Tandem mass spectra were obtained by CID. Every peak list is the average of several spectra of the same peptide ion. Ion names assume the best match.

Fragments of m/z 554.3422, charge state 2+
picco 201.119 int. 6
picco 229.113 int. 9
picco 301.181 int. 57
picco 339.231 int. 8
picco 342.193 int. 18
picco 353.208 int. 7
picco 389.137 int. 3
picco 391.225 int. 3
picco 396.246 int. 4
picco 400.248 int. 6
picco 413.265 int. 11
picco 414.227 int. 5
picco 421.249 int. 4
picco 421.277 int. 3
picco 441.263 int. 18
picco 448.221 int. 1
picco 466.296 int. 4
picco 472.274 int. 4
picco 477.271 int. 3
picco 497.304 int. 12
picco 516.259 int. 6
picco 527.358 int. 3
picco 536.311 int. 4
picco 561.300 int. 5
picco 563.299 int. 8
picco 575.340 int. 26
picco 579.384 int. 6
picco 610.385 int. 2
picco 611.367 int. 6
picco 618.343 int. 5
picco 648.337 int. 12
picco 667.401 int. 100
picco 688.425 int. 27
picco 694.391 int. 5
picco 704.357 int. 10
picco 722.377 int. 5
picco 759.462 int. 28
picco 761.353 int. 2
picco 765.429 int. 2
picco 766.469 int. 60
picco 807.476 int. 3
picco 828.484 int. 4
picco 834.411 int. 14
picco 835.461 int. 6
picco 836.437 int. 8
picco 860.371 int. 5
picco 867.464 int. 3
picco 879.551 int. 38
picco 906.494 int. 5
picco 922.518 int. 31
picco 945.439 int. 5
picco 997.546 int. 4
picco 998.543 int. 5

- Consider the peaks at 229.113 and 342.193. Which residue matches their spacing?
  The difference is 113.080, which corresponds to leucine or isoleucine (L/I), residue mass 113.084.

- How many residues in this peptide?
  Its length is 11 residues.

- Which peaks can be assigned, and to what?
  a2 at 201.119, b2 at 229.113, y3 at 301.181, b3 at 342.193, y4 at 400.248, a4 at 413.265, b4 at 441.263, y5 at 497.304, b6 at 611.367, y7 at 667.401, y8 at 766.469, b8 at 807.476, y9 at 879.551

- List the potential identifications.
  N(deam)ILVIGPVPGK
How sure: firm, 99%
Alternative assignments: none